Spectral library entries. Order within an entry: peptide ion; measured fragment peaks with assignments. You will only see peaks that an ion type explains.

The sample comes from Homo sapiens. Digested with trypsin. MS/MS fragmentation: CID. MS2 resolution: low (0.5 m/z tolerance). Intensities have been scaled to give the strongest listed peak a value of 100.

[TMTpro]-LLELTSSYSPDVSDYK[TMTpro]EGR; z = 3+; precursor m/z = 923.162
418.5; 25 = b1
437.9; 16 = b5++
479.0; 69 = y5++
531.6; 22 = b2
629.6; 100 = y8++
660.5; 46 = b3
735.7; 58 = y10++
773.7; 32 = b4
774.6; 16 = b4 13C
779.1; 32 = y11++
874.7; 32 = b5
875.7; 18 = b5 13C
897.5; 15 = b14-H2O++
947.9; 38 = y14++
956.8; 25 = y5
998.1; 18 = y15++
1030.8; 29 = b7-H2O
1055.0; 35 = y16++
1119.5; 29 = y17++
1158.8; 31 = y7
1257.9; 22 = y8
1297.6; 29 = b18++
1298.9; 34 = b9
1511.1; 24 = b11
1512.1; 21 = b11 13C
1557.1; 20 = y11
Confidence: 99%